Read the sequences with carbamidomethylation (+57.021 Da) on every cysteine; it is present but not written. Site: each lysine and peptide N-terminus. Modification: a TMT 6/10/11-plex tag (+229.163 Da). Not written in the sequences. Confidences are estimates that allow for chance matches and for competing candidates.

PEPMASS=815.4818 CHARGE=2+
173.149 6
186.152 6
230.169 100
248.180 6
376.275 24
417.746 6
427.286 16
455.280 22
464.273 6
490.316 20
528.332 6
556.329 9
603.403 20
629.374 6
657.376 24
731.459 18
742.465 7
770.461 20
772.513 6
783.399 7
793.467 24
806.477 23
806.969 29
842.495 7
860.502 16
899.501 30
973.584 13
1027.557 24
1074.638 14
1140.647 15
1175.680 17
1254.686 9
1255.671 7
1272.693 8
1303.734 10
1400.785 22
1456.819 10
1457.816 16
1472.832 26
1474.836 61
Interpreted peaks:
ion	m/z
y1	376.275
y2	490.316
y3	603.403
y4	731.459
y5	860.502
y6	973.584
y7	1074.638
y8	1175.680
y9	1303.734
b2	455.280
b3	556.329
b4	657.376
b5	770.461
b6	899.501
b7	1027.557
b8	1140.647
b9	1254.686
y5-H2O	842.495
a2	427.286
a3	528.332
a4	629.374
a5	742.465
precursor-H2O++	806.477
precursor-NH3++	806.969
tag ion	230.169
b9 13C	1255.671
Leading candidate: PQTTLEQLNK (prob. 0.99)
Modified residues: only the fixed ones
Elemental formula: C66[13C]8H126N16[15N]2O22
Explained intensity: 71%
Bonds covered: 9 of 9
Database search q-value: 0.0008
Protein match: Acetyl-CoA acyltransferase 2 (ACAA2, A0ABI7Y556)
Location: 225-234
Organism: Felis catus
Residues whose order the peaks leave open: none

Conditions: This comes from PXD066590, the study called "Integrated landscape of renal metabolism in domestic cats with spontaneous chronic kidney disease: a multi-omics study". The sample originates from Felis catus. The sample: material: kidney cortex. enzyme=trypsin. Instrument: Orbitrap Fusion Lumos.